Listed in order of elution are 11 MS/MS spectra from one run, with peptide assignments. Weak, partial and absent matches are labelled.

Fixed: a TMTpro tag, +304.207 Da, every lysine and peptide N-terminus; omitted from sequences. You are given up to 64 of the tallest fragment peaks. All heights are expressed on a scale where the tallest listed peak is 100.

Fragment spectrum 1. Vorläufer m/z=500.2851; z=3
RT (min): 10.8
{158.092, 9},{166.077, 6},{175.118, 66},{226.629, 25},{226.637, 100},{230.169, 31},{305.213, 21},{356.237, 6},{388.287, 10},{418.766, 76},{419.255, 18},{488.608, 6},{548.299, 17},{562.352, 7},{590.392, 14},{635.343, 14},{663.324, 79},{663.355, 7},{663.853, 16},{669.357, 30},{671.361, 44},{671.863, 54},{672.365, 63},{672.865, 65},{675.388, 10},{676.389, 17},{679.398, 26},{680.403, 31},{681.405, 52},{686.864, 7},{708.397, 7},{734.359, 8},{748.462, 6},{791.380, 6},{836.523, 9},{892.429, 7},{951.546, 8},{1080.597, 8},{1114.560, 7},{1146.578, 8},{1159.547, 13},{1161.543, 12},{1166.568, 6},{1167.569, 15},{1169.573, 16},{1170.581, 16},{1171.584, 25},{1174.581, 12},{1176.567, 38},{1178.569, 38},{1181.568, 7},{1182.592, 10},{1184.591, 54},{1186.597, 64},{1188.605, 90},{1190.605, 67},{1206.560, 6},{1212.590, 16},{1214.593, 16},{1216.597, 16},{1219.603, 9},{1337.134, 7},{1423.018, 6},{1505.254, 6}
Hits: {"NEDAGTKR": 0.99}
Calculated mass: 1497.8397 Da | Observed mass: 1497.833 Da | Order not shown by the fragments: none
Annotated peaks: 158.092: y1-NH3+ | 175.118: y1+ | 305.213: tag ion | 418.766: y5++ | 419.255: b1+ | 548.299: b2+ | 590.392: y2-NH3+ | 663.324: b3+ | 734.359: b4+ | 748.462: y4-NH3+ | 791.380: b5+ | 836.523: y5+ | 892.429: b6+ | 951.546: y6+ | 1080.597: y7+

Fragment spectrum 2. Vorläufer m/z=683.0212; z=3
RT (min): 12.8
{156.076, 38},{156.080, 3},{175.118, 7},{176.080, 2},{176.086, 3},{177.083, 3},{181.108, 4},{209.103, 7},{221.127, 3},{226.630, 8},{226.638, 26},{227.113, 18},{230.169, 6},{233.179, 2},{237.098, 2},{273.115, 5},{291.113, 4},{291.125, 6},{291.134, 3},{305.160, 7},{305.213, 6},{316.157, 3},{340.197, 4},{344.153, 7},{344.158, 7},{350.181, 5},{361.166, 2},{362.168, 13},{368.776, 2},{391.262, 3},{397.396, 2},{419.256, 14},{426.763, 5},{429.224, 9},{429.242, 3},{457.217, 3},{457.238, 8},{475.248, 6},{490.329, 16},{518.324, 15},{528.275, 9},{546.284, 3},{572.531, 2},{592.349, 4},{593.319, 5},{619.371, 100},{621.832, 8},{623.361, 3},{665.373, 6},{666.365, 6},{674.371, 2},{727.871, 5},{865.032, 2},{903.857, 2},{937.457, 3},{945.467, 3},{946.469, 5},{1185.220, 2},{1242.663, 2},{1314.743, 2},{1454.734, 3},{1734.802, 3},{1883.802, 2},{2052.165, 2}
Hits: {"SNSPDSSTDTSGKR": 0.90}
Calculated mass: 2046.0475 Da | Observed mass: 2046.042 Da | Order not shown by the fragments: S1-S3, P4-D5, S6-D9, T10-K13
Annotated peaks: 175.118: y1+ | 305.213: tag ion | 426.763: y5++ | 593.319: b3+ | 621.832: y9++ | 727.871: y11++ | 1242.663: y9+ | 1454.734: y11+

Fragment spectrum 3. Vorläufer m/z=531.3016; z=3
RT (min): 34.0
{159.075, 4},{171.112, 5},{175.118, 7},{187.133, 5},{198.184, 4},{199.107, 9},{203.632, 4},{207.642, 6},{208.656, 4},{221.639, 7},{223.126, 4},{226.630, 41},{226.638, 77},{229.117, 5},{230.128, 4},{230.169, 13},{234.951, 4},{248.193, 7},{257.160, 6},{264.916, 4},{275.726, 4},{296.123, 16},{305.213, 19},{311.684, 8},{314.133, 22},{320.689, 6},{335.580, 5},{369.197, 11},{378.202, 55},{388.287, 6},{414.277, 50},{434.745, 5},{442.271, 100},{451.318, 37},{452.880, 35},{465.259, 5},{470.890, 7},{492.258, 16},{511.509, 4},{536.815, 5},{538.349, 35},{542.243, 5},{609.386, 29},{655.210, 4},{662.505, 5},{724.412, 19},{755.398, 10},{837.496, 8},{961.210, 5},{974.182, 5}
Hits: {"HPTDLDASK": 0.99}
Calculated mass: 1590.8863 Da | Observed mass: 1590.883 Da | Order not shown by the fragments: P2-T3
Annotated peaks: 159.075: internal AS | 171.112: internal PT-CO | 199.107: internal PT | 221.639: b1++ | 229.117: internal DL | 296.123: internal PTD-H2O | 305.213: tag ion | 311.684: b3-H2O++ | 314.133: internal PTD | 320.689: b3++ | 369.197: b4-H2O++ | 378.202: b4++ | 414.277: a1+ | 434.745: b5++ | 442.271: b1+ | 451.318: y1+ | 492.258: b6++ | 538.349: y2+ | 542.243: internal PTDLD | 609.386: y3+ | 724.412: y4+ | 755.398: b4+ | 837.496: y5+

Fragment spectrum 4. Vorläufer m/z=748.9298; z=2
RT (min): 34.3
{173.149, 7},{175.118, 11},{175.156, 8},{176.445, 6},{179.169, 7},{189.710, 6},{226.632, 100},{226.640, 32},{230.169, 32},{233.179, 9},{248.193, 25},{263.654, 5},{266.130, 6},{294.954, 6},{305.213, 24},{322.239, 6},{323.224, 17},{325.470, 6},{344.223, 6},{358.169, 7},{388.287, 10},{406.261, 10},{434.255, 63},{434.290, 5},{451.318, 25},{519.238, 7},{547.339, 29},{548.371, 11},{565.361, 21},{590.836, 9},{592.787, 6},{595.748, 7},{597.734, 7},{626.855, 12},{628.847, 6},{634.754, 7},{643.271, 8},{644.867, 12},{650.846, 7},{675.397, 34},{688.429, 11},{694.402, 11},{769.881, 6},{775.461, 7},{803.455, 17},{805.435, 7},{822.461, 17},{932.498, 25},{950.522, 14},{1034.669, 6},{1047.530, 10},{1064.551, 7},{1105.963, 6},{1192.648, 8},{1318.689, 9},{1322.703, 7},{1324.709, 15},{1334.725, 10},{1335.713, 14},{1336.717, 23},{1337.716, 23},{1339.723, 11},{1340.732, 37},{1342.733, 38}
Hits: {"ELQQENK": 0.99}
Calculated mass: 1495.8492 Da | Observed mass: 1495.845 Da | Order not shown by the fragments: none
Annotated peaks: 305.213: tag ion | 406.261: a1+ | 434.255: b1+ | 434.290: y1-NH3+ | 451.318: y1+ | 547.339: b2+ | 565.361: y2+ | 675.397: b3+ | 694.402: y3+ | 775.461: a4+ | 803.455: b4+ | 805.435: y4-NH3+ | 822.461: y4+ | 932.498: b5+ | 950.522: y5+

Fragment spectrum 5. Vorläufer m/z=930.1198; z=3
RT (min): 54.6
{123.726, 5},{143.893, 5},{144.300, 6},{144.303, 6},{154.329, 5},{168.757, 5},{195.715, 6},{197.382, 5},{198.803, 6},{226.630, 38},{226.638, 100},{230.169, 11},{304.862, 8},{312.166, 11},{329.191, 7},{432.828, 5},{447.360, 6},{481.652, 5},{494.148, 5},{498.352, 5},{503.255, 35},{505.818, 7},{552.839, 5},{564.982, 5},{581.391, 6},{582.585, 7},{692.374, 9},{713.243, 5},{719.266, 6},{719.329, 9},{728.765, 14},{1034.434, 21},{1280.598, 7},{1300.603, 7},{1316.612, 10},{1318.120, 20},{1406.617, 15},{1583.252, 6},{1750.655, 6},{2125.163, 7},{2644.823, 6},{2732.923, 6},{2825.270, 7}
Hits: {"KAMAEEDNGSIGEETDSSPGR": 0.90}
Calculated mass: 2787.3478 Da | Observed mass: 2787.338 Da | Order not shown by the fragments: K1-A4, E5-D7, N8-I11, G12-E14, T15-D16, P19-R21
Annotated peaks: 312.166: y3-NH3+ | 329.191: y3+ | 503.255: y5+ | 505.818: b4++ | 692.374: b7++ | 719.329: y7+ | 1034.434: y10+

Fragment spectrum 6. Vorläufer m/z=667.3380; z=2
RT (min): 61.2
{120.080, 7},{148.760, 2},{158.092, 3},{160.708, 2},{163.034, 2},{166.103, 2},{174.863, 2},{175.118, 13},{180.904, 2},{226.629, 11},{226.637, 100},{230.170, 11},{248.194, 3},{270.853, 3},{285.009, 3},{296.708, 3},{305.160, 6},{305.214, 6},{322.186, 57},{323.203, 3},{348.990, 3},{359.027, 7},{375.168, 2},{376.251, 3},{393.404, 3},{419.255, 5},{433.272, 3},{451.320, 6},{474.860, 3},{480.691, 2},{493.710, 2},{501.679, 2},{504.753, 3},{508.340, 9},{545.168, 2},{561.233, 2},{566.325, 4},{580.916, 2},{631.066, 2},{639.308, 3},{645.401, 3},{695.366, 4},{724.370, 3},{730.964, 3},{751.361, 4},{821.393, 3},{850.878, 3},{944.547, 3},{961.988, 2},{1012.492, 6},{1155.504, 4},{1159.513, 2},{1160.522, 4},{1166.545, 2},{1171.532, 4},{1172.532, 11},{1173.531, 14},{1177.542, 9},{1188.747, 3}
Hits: {"NFETTDFR": 0.95}
Calculated mass: 1332.6635 Da | Observed mass: 1332.661 Da | Order not shown by the fragments: T4-D6
Annotated peaks: 120.080: imm. F | 158.092: y1-NH3+ | 175.118: y1+ | 305.160: y2-NH3+ | 305.214: tag ion | 322.186: y2+ | 419.255: b1+ | 566.325: b2+ | 639.308: y5+ | 695.366: b3+ | 1012.492: b6+

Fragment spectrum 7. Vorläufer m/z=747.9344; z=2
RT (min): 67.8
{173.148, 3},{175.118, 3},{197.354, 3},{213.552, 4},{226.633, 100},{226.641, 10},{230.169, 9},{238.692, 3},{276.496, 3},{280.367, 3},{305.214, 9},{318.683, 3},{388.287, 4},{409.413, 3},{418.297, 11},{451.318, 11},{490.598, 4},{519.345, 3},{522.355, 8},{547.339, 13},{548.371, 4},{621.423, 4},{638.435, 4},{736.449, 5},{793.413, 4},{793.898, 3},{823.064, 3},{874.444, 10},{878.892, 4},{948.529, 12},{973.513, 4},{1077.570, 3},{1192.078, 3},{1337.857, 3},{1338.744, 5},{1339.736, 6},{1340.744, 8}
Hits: {"LEPDDVAK": 0.99}
Calculated mass: 1493.8587 Da | Observed mass: 1493.854 Da | Order not shown by the fragments: P3-D4
Annotated peaks: 305.214: tag ion | 418.297: b1+ | 451.318: y1+ | 519.345: a2+ | 522.355: y2+ | 547.339: b2+ | 621.423: y3+ | 736.449: y4+ | 874.444: b5+ | 948.529: y6+ | 973.513: b6+ | 1077.570: y7+

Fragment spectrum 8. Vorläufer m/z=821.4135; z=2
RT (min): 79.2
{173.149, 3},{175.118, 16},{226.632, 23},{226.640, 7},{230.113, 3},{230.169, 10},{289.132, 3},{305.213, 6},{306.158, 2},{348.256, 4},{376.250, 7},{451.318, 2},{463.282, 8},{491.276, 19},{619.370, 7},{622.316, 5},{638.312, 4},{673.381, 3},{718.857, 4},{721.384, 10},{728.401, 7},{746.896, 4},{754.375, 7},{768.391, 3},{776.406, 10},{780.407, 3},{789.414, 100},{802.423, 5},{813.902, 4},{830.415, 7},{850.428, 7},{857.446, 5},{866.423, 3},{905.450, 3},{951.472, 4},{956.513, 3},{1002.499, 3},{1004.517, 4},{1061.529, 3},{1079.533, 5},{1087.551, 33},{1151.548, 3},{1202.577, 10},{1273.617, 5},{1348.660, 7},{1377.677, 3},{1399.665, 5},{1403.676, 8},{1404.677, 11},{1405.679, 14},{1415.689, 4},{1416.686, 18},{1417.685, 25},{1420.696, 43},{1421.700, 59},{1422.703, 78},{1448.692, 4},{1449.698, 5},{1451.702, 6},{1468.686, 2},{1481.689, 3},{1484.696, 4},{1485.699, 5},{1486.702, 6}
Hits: {"ADM[Oxidation]VETQQLMR": 0.75, "ADMVETQQLM[Oxidation]R": 0.15}
The peaks do not settle the modification site.
Observed mass: 1640.812 Da
Annotated peaks for the leading candidate: 175.118: y1+ | 289.132: y2-NH3+ | 305.213: tag ion | 306.158: y2+ | 348.256: a1+ | 376.250: b1+ | 463.282: a2+ | 491.276: b2+ | 638.312: b3+ | 673.381: b4-CH4SO+ | 776.406: y6+ | 789.414: precursor-CH4SO++ | 802.423: b5-CH4SO+ | 866.423: b5+ | 905.450: y7+ | 1004.517: y8+ | 1087.551: y9-CH4SO+ | 1151.548: y9+ | 1202.577: y10-CH4SO+ | 1449.698: b10-H2O+

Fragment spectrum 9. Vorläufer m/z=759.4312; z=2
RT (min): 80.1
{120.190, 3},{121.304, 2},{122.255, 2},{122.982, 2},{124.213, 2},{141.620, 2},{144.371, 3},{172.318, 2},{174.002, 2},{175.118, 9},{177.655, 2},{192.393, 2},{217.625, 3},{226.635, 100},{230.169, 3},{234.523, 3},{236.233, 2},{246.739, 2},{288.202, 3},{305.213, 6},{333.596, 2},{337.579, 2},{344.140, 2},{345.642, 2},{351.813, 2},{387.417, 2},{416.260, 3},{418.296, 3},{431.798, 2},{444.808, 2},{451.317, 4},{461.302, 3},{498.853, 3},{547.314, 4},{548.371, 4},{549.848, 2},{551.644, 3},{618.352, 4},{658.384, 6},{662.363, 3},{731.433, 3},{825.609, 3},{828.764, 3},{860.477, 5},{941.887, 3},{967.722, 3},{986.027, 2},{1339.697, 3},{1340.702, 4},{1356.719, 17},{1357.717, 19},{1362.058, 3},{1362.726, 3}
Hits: {"NQALELEQLR": 0.90}
Calculated mass: 1516.8534 Da | Observed mass: 1516.848 Da | Order not shown by the fragments: N1-Q2, L6-E7
Annotated peaks: 175.118: y1+ | 288.202: y2+ | 305.213: tag ion | 416.260: y3+ | 547.314: b2+ | 618.352: b3+ | 658.384: y5+ | 731.433: b4+ | 860.477: b5+

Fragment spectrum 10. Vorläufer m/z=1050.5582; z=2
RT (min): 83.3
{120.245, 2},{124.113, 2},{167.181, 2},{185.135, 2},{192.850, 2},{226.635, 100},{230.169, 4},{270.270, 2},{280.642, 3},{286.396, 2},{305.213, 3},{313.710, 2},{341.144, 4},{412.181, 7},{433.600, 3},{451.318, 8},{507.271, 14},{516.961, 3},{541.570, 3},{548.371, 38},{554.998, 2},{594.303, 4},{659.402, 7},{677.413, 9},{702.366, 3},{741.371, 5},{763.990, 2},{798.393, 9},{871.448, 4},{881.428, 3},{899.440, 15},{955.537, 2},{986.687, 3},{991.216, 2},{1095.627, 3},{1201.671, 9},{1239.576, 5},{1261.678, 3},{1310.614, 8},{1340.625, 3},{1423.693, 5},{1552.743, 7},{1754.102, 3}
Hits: {"SDSFGTPNEAIEPK": 0.99}
Calculated mass: 2099.1032 Da | Observed mass: 2099.102 Da | Order not shown by the fragments: S1-D2, P7-E9
Annotated peaks: 305.213: tag ion | 341.144: internal PNE | 412.181: internal PNEA | 451.318: y1+ | 507.271: b2+ | 548.371: y2+ | 594.303: b3+ | 659.402: y3-H2O+ | 677.413: y3+ | 741.371: b4+ | 798.393: b5+ | 871.448: a6+ | 881.428: b6-H2O+ | 899.440: b6+ | 1201.671: y8+ | 1239.576: b9+ | 1310.614: b10+ | 1423.693: b11+ | 1552.743: b12+

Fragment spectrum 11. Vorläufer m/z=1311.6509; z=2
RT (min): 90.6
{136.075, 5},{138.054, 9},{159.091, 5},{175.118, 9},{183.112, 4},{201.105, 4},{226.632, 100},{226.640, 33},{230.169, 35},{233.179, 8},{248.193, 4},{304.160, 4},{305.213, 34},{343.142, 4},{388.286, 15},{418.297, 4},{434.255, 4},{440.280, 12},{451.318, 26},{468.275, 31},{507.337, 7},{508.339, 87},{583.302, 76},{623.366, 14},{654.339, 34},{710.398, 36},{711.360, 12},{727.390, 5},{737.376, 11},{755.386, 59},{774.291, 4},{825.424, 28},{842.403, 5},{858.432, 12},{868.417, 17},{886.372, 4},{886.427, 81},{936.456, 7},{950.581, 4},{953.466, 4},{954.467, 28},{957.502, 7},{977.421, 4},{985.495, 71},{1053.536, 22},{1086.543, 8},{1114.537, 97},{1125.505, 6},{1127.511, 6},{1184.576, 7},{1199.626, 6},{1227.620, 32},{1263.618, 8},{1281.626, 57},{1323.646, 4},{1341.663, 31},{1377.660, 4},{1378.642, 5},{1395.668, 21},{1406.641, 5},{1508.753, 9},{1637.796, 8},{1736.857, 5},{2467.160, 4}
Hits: {"YDATMVEINPMVEDSDGK": 0.99}
Calculated mass: 2621.2850 Da | Observed mass: 2621.287 Da | Order not shown by the fragments: none
Annotated peaks: 136.075: imm. Y | 305.213: tag ion | 343.142: internal NPM | 440.280: a1+ | 451.318: y1+ | 468.275: b1+ | 508.339: y2+ | 583.302: b2+ | 623.366: y3+ | 654.339: b3+ | 710.398: y4+ | 727.390: a4+ | 737.376: b4-H2O+ | 755.386: b4+ | 825.424: y5+ | 858.432: a5+ | 868.417: b5-H2O+ | 886.427: b5+ | 936.456: y6-H2O+ | 954.467: y6+ | 957.502: a6+ | 985.495: b6+ | 1053.536: y7+ | 1086.543: a7+ | 1114.537: b7+ | 1184.576: y8+ | 1199.626: a8+ | 1227.620: b8+ | 1263.618: y9-H2O+ | 1281.626: y9+ | 1323.646: b9-H2O+ | 1341.663: b9+ | 1377.660: y10-H2O+ | 1378.642: y10-NH3+ | 1395.668: y10+ | 1508.753: y11+ | 1637.796: y12+ | 1736.857: y13+

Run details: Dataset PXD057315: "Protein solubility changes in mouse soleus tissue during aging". The sample material stems from Mus musculus. Experimental condition: run type: fraction series; material: soleus muscle; fraction: 54. The digesting enzyme was trypsin. Run on Orbitrap Exploris 480, fragmented with HCD.